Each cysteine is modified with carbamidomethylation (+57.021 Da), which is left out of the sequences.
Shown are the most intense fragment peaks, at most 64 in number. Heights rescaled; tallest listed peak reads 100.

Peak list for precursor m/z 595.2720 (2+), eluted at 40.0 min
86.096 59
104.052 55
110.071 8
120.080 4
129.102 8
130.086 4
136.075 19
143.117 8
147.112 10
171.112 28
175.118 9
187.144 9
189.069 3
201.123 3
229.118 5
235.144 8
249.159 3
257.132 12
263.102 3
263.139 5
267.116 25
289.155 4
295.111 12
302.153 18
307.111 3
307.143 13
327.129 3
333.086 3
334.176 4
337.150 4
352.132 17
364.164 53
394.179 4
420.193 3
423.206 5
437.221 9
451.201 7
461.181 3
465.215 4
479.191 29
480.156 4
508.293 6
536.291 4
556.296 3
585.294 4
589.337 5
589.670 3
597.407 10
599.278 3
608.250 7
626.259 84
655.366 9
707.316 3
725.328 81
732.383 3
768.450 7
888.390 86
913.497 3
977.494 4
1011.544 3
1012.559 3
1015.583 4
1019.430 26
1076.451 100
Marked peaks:
y1 +K	147.112
y2 +C	307.143
y3 +G	364.164
y4 +D	479.191
y5 +F	626.259
y6 +V	725.328
y7 +Y	888.390
y8 +M	1019.430
y9 +G	1076.451
b2 +IG	171.112
b3 +M	302.153
b4 +Y	465.215
y1-H2O	129.102
y1-NH3	130.086
y4-H2O	461.181
y5-H2O	608.250
y6-H2O	707.316
a2	143.117
a4	437.221
int(GM)	189.069
int(YV-CO)	235.144
int(FD)	263.102
int(YV)	263.139
int(MY-CO)	267.116
int(MY)	295.111
int(DGC)	333.086
int(GMY)	352.132
int(MYV)	394.179
int(GMYV)	451.201
int(FDGC)	480.156
Imm-L/I	86.096
Imm-M	104.052
Imm-F	120.080
Imm-Y	136.075
Interpretation: IGMYVFDGCK
Match probability: 0.99
Runners-up: none
Formula: C53H80N12O15S2
Error: -1.1 ppm
Matched intensity: 84%
Bond coverage: 9 of 9
Neutral mass: 1188.529 Da
Order not shown by the fragments: none

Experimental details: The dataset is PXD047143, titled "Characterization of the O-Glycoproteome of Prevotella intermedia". The analysed material came from Prevotella intermedia ATCC 25611 = DSM 20706. Experimental condition: strain: ATCC 25611. Protease used: trypsin. The mass spectrometer used for acquisition was Orbitrap Fusion Lumos.